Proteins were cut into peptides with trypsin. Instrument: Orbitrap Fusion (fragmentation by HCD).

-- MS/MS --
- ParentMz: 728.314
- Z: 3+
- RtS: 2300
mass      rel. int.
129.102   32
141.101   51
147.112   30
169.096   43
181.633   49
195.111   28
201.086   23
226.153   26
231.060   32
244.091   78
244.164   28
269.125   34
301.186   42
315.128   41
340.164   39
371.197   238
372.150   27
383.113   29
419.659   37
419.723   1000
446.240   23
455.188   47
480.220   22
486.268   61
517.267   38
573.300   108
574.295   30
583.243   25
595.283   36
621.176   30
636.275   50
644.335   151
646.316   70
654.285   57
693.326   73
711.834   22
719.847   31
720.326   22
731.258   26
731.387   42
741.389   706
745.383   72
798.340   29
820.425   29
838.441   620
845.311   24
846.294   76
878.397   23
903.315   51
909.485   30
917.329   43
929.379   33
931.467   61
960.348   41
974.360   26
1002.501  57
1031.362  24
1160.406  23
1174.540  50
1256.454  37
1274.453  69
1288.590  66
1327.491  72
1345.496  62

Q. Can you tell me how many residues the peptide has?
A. The peptide is 26 residues long.

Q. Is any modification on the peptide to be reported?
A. No, nothing to report.

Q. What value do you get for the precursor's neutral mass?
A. 2181.920 Da, from (m/z − 1.00728) × 3.

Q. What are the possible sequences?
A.
1) GGEAGGPGASGMDDDAPPASGGAGPK (secure)

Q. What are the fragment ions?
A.
y1-H2O+ 129.102
internal AP-CO 141.101
y1+ 147.112
internal AP 169.096
internal PP 195.111
internal EA 201.086
y2-H2O+ 226.153
internal DD 231.060
b3+ 244.091
y2+ 244.164
internal GGPG 269.125
y3+ 301.186
b4+ 315.128
y9++ 371.197
b5+ 372.150
y10++ 419.723
y11-H2O++ 446.240
y6+ 486.268
y7+ 573.300
b8+ 583.243
b9-H2O+ 636.275
y8+ 644.335
b9+ 654.285
y9+ 741.389
b11+ 798.340
y10-H2O+ 820.425
y10+ 838.441
y11+ 909.485
b12+ 929.379
b15-H2O+ 1256.454
b15+ 1274.453
b16-H2O+ 1327.491
b16+ 1345.496

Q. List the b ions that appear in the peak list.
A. b3, b4, b5, b8, b9, b11, b12, b15 and b16.

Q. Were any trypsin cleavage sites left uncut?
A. No, none.